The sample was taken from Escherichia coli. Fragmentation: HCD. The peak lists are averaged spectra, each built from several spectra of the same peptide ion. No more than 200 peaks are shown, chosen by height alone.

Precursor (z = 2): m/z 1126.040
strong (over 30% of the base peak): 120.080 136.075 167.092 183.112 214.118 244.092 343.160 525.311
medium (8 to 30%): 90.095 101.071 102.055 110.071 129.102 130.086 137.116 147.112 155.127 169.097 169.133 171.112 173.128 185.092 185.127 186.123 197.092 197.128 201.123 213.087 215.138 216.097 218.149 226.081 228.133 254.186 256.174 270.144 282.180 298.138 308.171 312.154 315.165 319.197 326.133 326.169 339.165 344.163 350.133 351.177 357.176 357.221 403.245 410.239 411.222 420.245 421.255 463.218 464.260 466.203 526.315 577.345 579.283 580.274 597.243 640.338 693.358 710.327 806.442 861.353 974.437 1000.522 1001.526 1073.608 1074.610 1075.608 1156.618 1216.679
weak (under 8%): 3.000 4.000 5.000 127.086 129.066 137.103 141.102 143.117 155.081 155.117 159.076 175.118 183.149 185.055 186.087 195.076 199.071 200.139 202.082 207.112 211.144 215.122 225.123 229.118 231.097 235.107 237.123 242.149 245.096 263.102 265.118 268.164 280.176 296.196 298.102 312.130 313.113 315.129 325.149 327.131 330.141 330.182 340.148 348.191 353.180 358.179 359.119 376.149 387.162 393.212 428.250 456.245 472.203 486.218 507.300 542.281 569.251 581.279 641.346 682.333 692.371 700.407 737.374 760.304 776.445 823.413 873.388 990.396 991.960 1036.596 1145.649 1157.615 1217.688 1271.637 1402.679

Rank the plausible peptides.
1. VNEIETYMDGVH[+57.0215]LIC[+57.0215]TTAK [99%]

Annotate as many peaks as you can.
| m/z | ion |
|---|---|
| 102.06 | imm E |
| 110.07 | imm H |
| 129.10 | y1-H2O |
| 130.09 | y1-NH3 |
| 136.08 | imm Y |
| 147.11 | y1 |
| 186.12 | a2 |
| 197.09 | b2-NH3 |
| 200.14 | y2-H2O |
| 201.12 | y2-NH3 |
| 214.12 | b2 |
| 215.12 | b2 iso1 |
| 218.15 | y2 |
| 315.17 | a3 |
| 319.20 | y3 |
| 325.15 | b3-H2O |
| 326.13 | b3-NH3 |
| 327.13 | b3-NH3 iso1 |
| 339.17 | int NEI-H2O |
| 343.16 | b3 |
| 344.16 | b3 iso1 |
| 351.18 | int GVH[+57.0215] |
| 357.18 | int NEI |
| 358.18 | int NEI iso1 |
| 420.25 | y4 |
| 421.26 | int H[+57.0215]LI |
| 428.25 | a4 |
| 456.25 | b4 |
| 464.26 | int GVH[+57.0215]L |
| 466.20 | int DGVH[+57.0215] |
| 486.22 | int NEIE |
| 580.27 | y5 |
| 581.28 | int H[+57.0215]LIC[+57.0215] |
| 693.36 | y6 |
| 806.44 | y7 |
| 1000.52 | y8 |
| 1001.53 | y8 iso1 |
| 1156.62 | y10 |
| 1157.62 | y10 iso1 |
| 1271.64 | y11 |
| 1402.68 | y12 |

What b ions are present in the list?
b2, b3 and b4.